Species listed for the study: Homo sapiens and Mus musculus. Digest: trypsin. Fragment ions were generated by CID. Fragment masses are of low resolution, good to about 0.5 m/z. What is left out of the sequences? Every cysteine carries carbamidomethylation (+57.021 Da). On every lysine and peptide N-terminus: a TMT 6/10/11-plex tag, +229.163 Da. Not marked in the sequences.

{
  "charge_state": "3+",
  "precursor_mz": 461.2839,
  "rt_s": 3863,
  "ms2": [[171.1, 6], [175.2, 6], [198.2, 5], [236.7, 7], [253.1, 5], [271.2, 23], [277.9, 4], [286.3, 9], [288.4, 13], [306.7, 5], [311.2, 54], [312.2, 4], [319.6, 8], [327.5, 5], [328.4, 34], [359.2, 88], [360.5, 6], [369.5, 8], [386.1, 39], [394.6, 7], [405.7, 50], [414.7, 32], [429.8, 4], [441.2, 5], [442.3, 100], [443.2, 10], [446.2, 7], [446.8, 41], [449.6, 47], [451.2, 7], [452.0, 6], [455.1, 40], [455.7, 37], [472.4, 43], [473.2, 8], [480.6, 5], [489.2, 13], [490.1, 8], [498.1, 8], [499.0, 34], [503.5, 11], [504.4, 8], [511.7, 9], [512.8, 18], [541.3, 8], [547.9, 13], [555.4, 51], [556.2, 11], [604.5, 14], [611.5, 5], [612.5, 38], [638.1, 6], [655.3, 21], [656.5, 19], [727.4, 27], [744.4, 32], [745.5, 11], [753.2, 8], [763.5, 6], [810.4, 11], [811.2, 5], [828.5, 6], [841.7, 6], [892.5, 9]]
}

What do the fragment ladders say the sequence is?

Neutral mass 1380.830 Da (precursor m/z 461.2839, 3+).

y ions read from the C-terminal end; the starting point is water plus a proton (19.018):
y1 175.2: +156.2 = R
y3 359.2: +184.0 = maybe A + L/I, or P + S; order not shown
y4 472.4: +113.2 = L/I
y? 541.3: +68.9 = unidentified residues
y? 655.3: +114.0 = N
From the last y ion to the whole peptide (MH+): 726.5 = unidentified residues

The b ions, taken from the N-terminus, build up from a proton (1.007):
b2 442.3: +441.3 = maybe D + P, or L/I + V, after taking off the terminal +229.16; order not shown
b3 555.4: +113.1 = L/I
b4 612.5: +57.1 = G
b5 727.4: +114.9 = D

Putting the steps together: [441.3]LGDN[68.9]L[184.0]R. This is not a full sequence. I and L are not distinguished.

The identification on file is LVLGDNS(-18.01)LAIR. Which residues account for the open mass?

(+229.16)-LV weighs 441.315, for the gap of 441.3.
S(-18.01) weighs 69.021, for the gap of 68.9.
AI weighs 184.121, for the gap of 184.0.
Its calculated mass is 1380.829 Da, and the precursor gives 1380.830.

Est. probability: 90%
Matched peaks:
175.2 → y1
236.7 → y4++
271.2 → y5++ or y2-NH3
328.4 → y6++
359.2 → y3
386.1 → y7++
414.7 → y8++
442.3 → b2
443.2 → b2 13C
446.8 → b7-H2O++
472.4 → y4
473.2 → y4 13C
503.5 → b8-H2O++
512.8 → b8++
541.3 → y5
547.9 → b9++
555.4 → b3
556.2 → b3 13C
604.5 → b10++
612.5 → b4
655.3 → y6
727.4 → b5
810.4 → y8-NH3
892.5 → b7-H2O